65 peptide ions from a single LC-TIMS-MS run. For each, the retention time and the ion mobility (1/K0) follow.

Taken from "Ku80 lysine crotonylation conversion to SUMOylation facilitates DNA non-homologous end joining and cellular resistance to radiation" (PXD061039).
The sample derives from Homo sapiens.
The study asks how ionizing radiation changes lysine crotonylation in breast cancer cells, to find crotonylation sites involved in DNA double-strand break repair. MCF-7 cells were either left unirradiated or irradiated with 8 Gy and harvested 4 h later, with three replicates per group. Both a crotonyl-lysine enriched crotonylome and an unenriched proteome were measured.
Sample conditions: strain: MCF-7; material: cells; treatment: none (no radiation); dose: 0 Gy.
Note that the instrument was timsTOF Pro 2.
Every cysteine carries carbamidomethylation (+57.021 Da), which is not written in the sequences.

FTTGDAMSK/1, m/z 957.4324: 7.9 min, 1/K0 1.114
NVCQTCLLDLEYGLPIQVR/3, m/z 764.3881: 78.3 min, 1/K0 1.005
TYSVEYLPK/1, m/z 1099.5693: 27.7 min, 1/K0 1.223
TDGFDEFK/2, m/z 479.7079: 22.4 min, 1/K0 0.808
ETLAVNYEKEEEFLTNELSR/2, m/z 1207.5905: 65.1 min, 1/K0 1.287
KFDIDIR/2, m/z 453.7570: 21.7 min, 1/K0 0.837
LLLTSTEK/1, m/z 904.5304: 14.8 min, 1/K0 1.105
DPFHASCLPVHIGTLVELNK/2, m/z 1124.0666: 61.9 min, 1/K0 1.268
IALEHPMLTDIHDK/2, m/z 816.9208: 27.4 min, 1/K0 1.099
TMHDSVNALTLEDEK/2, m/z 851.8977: 24.1 min, 1/K0 1.092
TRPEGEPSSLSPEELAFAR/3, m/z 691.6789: 40.2 min, 1/K0 0.877
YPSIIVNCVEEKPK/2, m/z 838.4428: 29.3 min, 1/K0 1.163
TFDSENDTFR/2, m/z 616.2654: 16.2 min, 1/K0 0.912
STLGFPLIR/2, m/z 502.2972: 52.8 min, 1/K0 0.845
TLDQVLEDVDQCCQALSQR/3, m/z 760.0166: 64.4 min, 1/K0 0.960
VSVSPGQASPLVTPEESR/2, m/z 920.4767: 31.9 min, 1/K0 1.128
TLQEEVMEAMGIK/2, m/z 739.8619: 71.4 min, 1/K0 1.014
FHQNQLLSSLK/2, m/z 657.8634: 23.8 min, 1/K0 0.995
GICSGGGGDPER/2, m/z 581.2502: 4.7 min, 1/K0 0.859
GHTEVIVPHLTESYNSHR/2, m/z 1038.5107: 17.9 min, 1/K0 1.227
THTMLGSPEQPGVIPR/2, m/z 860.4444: 26.6 min, 1/K0 1.130
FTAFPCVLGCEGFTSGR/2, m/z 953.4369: 64.3 min, 1/K0 1.152
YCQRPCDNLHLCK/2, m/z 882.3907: 9.3 min, 1/K0 1.086
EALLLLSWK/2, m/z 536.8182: 67.6 min, 1/K0 0.883
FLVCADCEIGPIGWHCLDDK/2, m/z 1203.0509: 63.9 min, 1/K0 1.302
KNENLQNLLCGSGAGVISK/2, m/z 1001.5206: 41.5 min, 1/K0 1.167
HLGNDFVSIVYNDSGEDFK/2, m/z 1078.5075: 56.9 min, 1/K0 1.224
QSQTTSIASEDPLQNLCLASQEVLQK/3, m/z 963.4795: 76.1 min, 1/K0 1.049
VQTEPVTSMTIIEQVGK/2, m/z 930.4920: 53.2 min, 1/K0 1.130
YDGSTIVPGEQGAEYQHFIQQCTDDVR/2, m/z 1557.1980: 52.3 min, 1/K0 1.359
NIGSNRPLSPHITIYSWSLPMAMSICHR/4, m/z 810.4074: 65.0 min, 1/K0 1.084
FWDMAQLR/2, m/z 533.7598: 46.6 min, 1/K0 0.869
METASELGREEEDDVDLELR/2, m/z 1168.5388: 44.6 min, 1/K0 1.290
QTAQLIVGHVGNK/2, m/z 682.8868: 13.6 min, 1/K0 1.003
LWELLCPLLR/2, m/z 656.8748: 80.8 min, 1/K0 0.969
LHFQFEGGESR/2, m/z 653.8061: 21.1 min, 1/K0 0.922
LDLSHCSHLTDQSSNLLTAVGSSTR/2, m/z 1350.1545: 46.1 min, 1/K0 1.348
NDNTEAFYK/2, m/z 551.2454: 10.3 min, 1/K0 0.882
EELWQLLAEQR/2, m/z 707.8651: 65.8 min, 1/K0 1.002
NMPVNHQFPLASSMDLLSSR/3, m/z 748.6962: 60.6 min, 1/K0 0.894
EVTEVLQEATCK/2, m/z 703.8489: 28.1 min, 1/K0 0.985
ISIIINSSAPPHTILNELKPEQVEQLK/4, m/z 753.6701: 63.0 min, 1/K0 0.977
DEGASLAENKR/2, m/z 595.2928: 1.5 min, 1/K0 0.922
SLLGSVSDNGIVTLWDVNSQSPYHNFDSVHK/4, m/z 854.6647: 73.2 min, 1/K0 1.009
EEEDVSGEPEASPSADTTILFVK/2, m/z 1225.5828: 55.3 min, 1/K0 1.280
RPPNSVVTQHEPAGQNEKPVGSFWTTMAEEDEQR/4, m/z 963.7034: 36.5 min, 1/K0 1.004
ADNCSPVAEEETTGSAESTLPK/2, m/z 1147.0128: 27.2 min, 1/K0 1.225
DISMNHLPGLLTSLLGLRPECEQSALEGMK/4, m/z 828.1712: 84.5 min, 1/K0 1.033
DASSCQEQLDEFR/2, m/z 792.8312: 26.2 min, 1/K0 1.023
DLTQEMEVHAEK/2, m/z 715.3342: 21.4 min, 1/K0 1.036
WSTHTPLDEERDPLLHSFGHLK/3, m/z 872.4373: 44.6 min, 1/K0 1.050
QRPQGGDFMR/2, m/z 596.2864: 6.3 min, 1/K0 0.915
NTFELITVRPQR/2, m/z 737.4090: 33.4 min, 1/K0 1.050
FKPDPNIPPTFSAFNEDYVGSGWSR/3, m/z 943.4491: 65.5 min, 1/K0 1.014
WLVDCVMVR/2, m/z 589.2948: 53.2 min, 1/K0 0.901
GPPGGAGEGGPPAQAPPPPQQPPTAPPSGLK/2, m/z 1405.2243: 32.2 min, 1/K0 1.348
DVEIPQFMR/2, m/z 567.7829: 52.6 min, 1/K0 0.872
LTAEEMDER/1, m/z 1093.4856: 9.2 min, 1/K0 1.171
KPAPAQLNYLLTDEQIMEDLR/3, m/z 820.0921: 72.9 min, 1/K0 0.970
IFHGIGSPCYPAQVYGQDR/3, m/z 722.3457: 35.9 min, 1/K0 0.900
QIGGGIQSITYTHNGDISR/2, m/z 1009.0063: 27.7 min, 1/K0 1.178
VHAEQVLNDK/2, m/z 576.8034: 6.4 min, 1/K0 0.905
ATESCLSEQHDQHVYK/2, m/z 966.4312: 6.1 min, 1/K0 1.157
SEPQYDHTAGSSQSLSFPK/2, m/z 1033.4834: 22.9 min, 1/K0 1.172
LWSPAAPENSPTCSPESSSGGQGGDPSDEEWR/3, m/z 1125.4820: 44.2 min, 1/K0 1.045